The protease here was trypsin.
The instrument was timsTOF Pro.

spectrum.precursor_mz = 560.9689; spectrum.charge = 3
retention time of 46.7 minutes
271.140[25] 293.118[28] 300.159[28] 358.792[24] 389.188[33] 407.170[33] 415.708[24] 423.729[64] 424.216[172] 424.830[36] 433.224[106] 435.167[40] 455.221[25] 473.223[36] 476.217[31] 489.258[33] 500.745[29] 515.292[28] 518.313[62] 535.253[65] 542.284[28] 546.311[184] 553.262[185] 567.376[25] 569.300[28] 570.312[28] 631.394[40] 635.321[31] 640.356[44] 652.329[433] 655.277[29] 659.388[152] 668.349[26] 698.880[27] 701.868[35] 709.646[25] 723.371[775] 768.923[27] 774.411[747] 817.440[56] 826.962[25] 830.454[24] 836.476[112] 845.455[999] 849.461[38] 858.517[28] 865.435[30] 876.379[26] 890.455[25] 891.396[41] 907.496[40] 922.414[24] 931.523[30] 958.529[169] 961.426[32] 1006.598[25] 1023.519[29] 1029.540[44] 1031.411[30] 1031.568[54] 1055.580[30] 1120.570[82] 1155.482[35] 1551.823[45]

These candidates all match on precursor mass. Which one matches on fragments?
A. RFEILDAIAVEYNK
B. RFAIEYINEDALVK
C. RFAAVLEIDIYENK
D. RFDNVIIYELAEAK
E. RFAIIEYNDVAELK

Selected: A, RFEILDAIAVEYNK.

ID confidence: 99%
Identified fragments: 424.22 (y3), 433.22 (b3), 515.29 (b9++), 518.31 (a4), 535.25 (y4-H2O), 546.31 (b4), 553.26 (y4), 631.39 (a5), 652.33 (y5), 659.39 (b5), 701.87 (b12-H2O++), 723.37 (y6), 774.41 (b6), 845.46 (b7), 890.46 (y8-NH3), 907.50 (y8), 958.53 (b8)